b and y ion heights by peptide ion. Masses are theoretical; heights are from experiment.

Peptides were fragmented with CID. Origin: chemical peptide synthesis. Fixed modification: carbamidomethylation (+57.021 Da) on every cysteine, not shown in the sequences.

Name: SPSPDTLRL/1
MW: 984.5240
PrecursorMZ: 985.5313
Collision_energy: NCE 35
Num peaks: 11
288.203 2 y2
401.287 7 y3
484.204 5 b5
502.335 100 y4
585.251 3 b6
617.362 6 y5
698.336 4 b7
714.414 22 y6
801.446 45 y7
854.437 45 b8
898.499 7 y8

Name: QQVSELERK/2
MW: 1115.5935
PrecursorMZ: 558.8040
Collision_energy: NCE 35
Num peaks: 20
257.124 9 b2
273.174 3 y4 2+
303.214 40 y2
337.695 3 y5 2+
356.193 11 b3
381.211 6 y6 2+
430.745 100 y7 2+
432.257 17 y3
443.225 3 b4
485.751 54 b8 2+
494.775 20 y8 2+
545.341 35 y4
572.267 8 b5
674.383 14 y5
685.352 3 b6
761.415 38 y6
814.394 14 b7
860.484 32 y7
970.495 12 b8
988.542 8 y8

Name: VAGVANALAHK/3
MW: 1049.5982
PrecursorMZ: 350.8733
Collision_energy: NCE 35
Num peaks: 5
171.113 11 b2
362.709 3 y7 2+
440.754 100 y9 2+
468.293 2 y4
476.272 44 y10 2+

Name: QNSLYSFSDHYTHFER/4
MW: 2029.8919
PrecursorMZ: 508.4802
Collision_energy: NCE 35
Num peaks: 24
226.119 3 y3 2+
243.109 1 b2
294.648 3 y4 2+
330.141 9 b3
368.833 1 y8 3+
397.844 14 y9 3+
426.704 11 y6 2+
443.225 1 b4
446.867 18 y10 3+
451.230 6 y3
475.878 74 y11 3+
495.233 9 y7 2+
530.232 100 y12 3+
552.747 5 y8 2+
567.927 15 y13 3+
588.289 12 y4
590.257 2 b10 2+
596.263 47 y9 2+
606.288 1 b5
634.952 3 y15 3+
669.797 16 y10 2+
713.313 39 y11 2+
794.844 12 y12 2+
852.400 1 y6

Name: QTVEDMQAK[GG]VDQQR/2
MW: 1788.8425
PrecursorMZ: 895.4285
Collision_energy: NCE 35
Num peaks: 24
303.178 2 y2
431.236 16 y3
546.263 24 y4
573.251 3 b5
609.306 6 y9 2+
645.331 25 y5
666.820 5 y10 2+
680.314 1 b11 2+
704.292 1 b6
731.341 3 y11 2+
780.875 7 y12 2+
831.399 5 y13 2+
832.351 3 b7
887.469 100 y6
903.388 1 b8
958.506 15 y7
1086.565 7 y8
1145.526 3 b9
1217.606 7 y9
1244.594 4 b10
1332.632 4 y10
1359.621 2 b11
1461.675 3 y11
1615.738 1 b13

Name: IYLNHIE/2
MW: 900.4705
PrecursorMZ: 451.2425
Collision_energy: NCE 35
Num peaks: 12
148.060 2 y1
261.145 1 y2
277.155 35 b2
377.716 2 b6 2+
390.239 4 b3
394.701 4 y6 2+
398.203 3 y3
512.246 12 y4
625.330 100 y5
641.341 4 b5
754.425 6 b6
788.394 14 y6

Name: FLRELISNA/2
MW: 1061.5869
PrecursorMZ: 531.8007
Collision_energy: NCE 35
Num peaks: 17
204.098 10 y2
261.160 3 b2
273.655 13 b4 2+
291.130 38 y3
386.739 4 b6 2+
404.214 16 y4
417.261 10 b3
458.267 4 y8 2+
487.277 60 b8 2+
517.298 1 y5
546.303 1 b4
646.341 5 y6
659.388 23 b5
772.472 100 b6
802.442 9 y7
859.504 26 b7
915.526 1 y8

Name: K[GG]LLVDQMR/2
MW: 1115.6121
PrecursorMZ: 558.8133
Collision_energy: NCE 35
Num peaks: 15
175.119 3 y1
306.159 4 y2
356.229 31 b2
434.218 21 y3
437.744 3 y7 2+
469.313 44 b3
471.758 2 b7 2+
549.245 65 y4
568.382 14 b4
648.313 58 y5
683.409 13 b5
761.397 100 y6
811.467 3 b6
874.482 9 y7
942.508 4 b7

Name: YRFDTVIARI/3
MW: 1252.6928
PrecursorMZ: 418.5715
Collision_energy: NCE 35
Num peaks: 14
236.666 27 y4 2+
286.200 7 y5 2+
288.203 3 y2
342.161 6 b5 2+
359.240 34 y3
391.695 45 b6 2+
448.237 13 b7 2+
472.324 100 y4
483.756 2 b8 2+
561.806 3 b9 2+
571.393 3 y5
582.267 4 b4
683.315 12 b5
782.383 17 b6

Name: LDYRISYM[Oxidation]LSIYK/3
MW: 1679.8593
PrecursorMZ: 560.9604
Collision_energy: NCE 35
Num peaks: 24
229.118 9 b2
310.176 2 y2
374.703 4 b6 2+
385.709 4 y6 2+
423.260 3 y3
456.235 6 b7 2+
467.241 8 y7 2+
510.292 13 y4
529.752 26 b8 2+
548.283 3 b4
586.294 27 b9 2+
623.376 15 y5
629.810 8 b10 2+
645.350 6 y10 2+
661.367 14 b5
686.352 1 b11 2+
726.881 100 y11 2+
748.399 6 b6
767.884 2 b12 2+
770.412 8 y6
784.395 65 y12 2+
911.462 3 b7
933.475 3 y7
1020.507 1 y8

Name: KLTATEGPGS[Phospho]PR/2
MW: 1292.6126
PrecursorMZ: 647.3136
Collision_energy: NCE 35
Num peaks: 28
242.186 8 b2
272.172 100 y2
325.637 1 y6 2+
343.234 7 b3
390.158 2 y7 2+
399.721 1 b8 2+
414.271 7 b4
439.170 7 y3
440.682 1 y8 2+
476.200 2 y9 2+
496.192 6 y4
511.731 58 b10 2+
515.319 13 b5
526.724 1 y10 2+
560.258 5 b11 2+
583.266 10 y11 2+
593.244 27 y5
650.266 1 y6
701.383 16 b7
779.308 5 y7
798.436 3 b8
855.457 3 b9
880.356 16 y8
951.393 7 y9
1022.455 15 b10
1052.441 24 y10
1119.508 6 b11
1165.525 12 y11